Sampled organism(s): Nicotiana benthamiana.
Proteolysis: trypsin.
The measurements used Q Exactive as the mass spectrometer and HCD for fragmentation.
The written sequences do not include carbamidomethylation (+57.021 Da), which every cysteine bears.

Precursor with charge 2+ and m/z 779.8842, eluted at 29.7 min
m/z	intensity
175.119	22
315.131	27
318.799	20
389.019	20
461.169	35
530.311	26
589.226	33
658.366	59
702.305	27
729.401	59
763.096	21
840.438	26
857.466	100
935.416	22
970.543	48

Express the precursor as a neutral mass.
1557.754 Da, obtained as 2 × (m/z − 1.00728).

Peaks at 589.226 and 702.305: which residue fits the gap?
The residue matching the gap of 113.079 is leucine or isoleucine (L/I), residue mass 113.084.

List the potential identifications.
(pyro)-QYADQIQAGALNQR
ID confidence: 0.99
Other possibilities: n/a

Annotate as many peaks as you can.
| m/z | ion |
|---|---|
| 175.119 | y1 |
| 530.311 | y4 |
| 658.366 | y6 |
| 729.401 | y7 |
| 857.466 | y8 |
| 970.543 | y9 |
| 461.169 | b4 |
| 589.226 | b5 |
| 702.305 | b6 |
| 840.438 | y8-NH3 |
| 315.131 | int(ADQ) |

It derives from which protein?
SPX domain-containing membrane protein At4g22990-like isoform X1 (LOC104224471, A0A1U7W315, Nicotiana sylvestris), residues 32 to 45 (shared; other genes: 1).

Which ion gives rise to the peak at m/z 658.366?
The peak at m/z 658.366 belongs to y6, i.e. the last 6 residues (GALNQR), charge 1+.